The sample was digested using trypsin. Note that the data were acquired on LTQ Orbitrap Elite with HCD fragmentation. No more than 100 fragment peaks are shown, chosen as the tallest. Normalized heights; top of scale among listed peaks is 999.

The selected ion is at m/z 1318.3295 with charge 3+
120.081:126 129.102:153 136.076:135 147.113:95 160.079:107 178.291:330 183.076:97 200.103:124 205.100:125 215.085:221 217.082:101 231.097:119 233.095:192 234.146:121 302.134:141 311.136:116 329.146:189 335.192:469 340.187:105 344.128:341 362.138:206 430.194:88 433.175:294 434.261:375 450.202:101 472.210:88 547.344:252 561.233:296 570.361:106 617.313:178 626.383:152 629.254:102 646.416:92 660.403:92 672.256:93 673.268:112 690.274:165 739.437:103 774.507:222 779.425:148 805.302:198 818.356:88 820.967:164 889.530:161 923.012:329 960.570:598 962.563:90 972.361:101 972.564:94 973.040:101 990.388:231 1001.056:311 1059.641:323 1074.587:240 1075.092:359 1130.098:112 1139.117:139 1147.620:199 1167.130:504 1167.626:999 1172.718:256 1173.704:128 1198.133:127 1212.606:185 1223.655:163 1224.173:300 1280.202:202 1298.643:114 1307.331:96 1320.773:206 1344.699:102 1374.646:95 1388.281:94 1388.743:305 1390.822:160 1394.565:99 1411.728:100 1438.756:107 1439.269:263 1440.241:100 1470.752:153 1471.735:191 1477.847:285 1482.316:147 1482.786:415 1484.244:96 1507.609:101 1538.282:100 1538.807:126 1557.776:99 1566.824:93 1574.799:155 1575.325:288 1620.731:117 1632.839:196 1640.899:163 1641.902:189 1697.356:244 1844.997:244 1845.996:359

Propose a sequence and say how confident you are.
MTEAQEDGQSTSELIGQFGVGFYSAFLVADKVIVTSK
Confidence in the match: high

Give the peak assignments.
y1 = 147.113 | y2 = 234.146 | y3 = 335.192 | y4 = 434.261 | y5 = 547.344 | y6 = 646.416 | y7 = 774.507 | y8 = 889.530 | y9 = 960.570 | y10 = 1059.641 | y11 = 1172.718 | y12²⁺ = 660.403 | y13 = 1390.822 | y14 = 1477.847 | y14²⁺ = 739.437 | y15 = 1640.899 | y15²⁺ = 820.967 | y17 = 1844.997 | y17²⁺ = 923.012 | y18²⁺ = 972.564 | y19²⁺ = 1001.056 | y20²⁺ = 1074.587 | y22²⁺ = 1167.130 | y23²⁺ = 1223.655 | y24²⁺ = 1280.202 | y27²⁺ = 1438.756 | y28²⁺ = 1482.316 | b2 = 233.095 | b3 = 362.138 | b4 = 433.175 | b5 = 561.233 | b6 = 690.274 | b7 = 805.302 | b9 = 990.388 | b13 = 1394.565 | b14 = 1507.609 | b15 = 1620.731 | y1-H2O = 129.102 | y21-NH3²⁺ = 1130.098 | b2-H2O = 215.085 | b3-H2O = 344.128 | b6-H2O = 672.256 | b9-H2O = 972.361 | a2 = 205.100 | int(AQ) = 200.103 | int(SE) = 217.082 | int(TE) = 231.097 | int(TEA) = 302.134 | int(FY) = 311.136 | int(EAQ) = 329.146 | int(TEAQ) = 430.194 | imm(F) = 120.081 | imm(Y) = 136.076 | y20²⁺ iso1 = 1075.092 | y22²⁺ iso1 = 1167.626 | y27²⁺ iso1 = 1439.269 | y15 iso1 = 1641.902 | y17 iso1 = 1845.996